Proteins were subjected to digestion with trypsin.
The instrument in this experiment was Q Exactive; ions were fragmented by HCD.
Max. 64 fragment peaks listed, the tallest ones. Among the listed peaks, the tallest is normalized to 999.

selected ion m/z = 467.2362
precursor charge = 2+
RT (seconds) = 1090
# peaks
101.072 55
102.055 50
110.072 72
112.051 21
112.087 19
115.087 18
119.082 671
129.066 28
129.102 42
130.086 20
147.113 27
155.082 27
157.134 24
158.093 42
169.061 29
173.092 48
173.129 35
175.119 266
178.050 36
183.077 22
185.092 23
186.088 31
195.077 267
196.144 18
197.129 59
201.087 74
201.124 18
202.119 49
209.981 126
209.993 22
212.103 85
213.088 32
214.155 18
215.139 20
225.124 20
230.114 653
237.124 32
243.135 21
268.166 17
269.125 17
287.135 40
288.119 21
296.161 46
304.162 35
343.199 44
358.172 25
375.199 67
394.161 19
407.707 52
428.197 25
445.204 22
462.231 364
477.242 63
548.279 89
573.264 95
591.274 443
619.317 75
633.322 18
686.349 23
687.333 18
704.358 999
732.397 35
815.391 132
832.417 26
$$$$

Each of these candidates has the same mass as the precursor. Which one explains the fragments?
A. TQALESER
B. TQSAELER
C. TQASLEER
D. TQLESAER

(D)

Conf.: very strong, 99%
Assigned peaks: 101.072 [immonium Q], 102.055 [immonium E], 112.087 [immonium R-NH3], 158.093 [y1-NH3], 173.092 [internal AE-CO], 175.119 [y1], 183.077 [internal AE-H2O], 201.087 [internal AE], 202.119 [a2], 212.103 [b2-H2O], 213.088 [b2-NH3], 215.139 [internal LE-CO], 225.124 [internal LE-H2O], 230.114 [b2], 243.135 [internal LE], 287.135 [y2-NH3], 288.119 [internal ESA], 304.162 [y2], 343.199 [b3], 358.172 [y3-NH3], 375.199 [y3], 407.707 [y7-H2O++], 445.204 [y4-NH3], 462.231 [y4], 573.264 [y5-H2O], 591.274 [y5], 686.349 [y6-H2O], 687.333 [y6-NH3], 704.358 [y6], 815.391 [y7-NH3], 832.417 [y7]